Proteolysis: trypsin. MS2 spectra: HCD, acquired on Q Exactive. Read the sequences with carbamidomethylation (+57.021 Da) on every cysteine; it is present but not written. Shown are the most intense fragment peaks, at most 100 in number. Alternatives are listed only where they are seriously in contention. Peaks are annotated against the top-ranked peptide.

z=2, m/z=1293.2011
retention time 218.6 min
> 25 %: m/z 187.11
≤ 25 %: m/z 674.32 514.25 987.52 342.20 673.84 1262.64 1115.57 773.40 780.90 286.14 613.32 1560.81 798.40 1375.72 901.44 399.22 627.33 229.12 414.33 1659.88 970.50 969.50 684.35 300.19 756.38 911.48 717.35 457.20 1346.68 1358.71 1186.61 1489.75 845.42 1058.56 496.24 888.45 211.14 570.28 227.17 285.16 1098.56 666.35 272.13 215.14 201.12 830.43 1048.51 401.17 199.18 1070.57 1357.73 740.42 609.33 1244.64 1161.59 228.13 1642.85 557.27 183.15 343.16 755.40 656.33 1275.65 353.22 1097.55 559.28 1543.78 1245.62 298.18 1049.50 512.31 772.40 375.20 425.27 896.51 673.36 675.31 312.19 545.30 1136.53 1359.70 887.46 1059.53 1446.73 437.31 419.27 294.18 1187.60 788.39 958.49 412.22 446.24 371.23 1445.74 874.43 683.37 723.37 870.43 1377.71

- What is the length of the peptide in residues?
  It contains 24 residues.

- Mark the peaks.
  183.15 (int(PL-CO)), 187.11 (y2), 199.18 (int(LL-CO)), 201.12 (int(LS)), 211.14 (int(PL)), 215.14 (b2), 227.17 (int(LL)), 228.13 (int(VQ)), 229.12 (int(DL)), 272.13 (int(VGD)), 285.16 (int(NAV)), 286.14 (int(GDL)), 294.18 (b3-H2O), 298.18 (int(PLS)), 300.19 (y3), 312.19 (b3), 342.20 (int(DLL)), 343.16 (int(DVQ)), 375.20 (int(VQF)), 399.22 (int(TPLS)), 412.22 (int(PLSN)), 425.27 (b4), 446.24 (int(FLNA)), 512.31 (b5), 559.28 (int(PLSNF)), 609.33 (b6-NH3), 755.40 (b7-H2O), 756.38 (b7-NH3), 870.43 (b8-H2O), 888.45 (b8), 969.50 (b9-H2O), 970.50 (b9-NH3), 987.52 (b9), 1097.55 (b10-H2O), 1098.56 (b10-H2O M+1), 1115.57 (b10), 1244.64 (b11-H2O), 1245.62 (b11-NH3), 1262.64 (b11), 1375.72 (b12), 1489.75 (b13), 1543.78 (b14-NH3), 1560.81 (b14), 1642.85 (b15-NH3), 1659.88 (b15)

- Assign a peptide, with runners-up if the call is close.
  LTPLSNFDVQFLNAVGDLLDLIPA
Estimated confidence: 0.99

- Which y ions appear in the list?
  y2 and y3.